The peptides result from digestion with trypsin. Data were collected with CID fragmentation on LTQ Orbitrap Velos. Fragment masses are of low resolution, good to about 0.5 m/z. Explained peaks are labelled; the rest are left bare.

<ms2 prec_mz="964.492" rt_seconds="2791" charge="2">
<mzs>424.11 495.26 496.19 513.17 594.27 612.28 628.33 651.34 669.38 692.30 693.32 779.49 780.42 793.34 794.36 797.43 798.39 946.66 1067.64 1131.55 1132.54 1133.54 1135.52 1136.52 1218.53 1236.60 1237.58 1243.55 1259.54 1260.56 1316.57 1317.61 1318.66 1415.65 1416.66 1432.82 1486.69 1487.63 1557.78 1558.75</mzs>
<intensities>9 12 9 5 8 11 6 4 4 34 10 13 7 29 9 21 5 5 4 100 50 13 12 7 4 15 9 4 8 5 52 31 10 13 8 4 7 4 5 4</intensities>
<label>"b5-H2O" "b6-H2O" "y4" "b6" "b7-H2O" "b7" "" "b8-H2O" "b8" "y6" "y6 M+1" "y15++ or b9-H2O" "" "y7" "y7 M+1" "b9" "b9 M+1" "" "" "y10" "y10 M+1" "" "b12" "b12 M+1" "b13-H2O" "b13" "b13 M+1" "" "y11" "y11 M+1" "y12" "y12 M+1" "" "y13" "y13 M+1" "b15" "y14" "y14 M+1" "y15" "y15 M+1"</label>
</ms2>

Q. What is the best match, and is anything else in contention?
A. EAGIAAVGQPQITPVSM(+15.99)DK (high)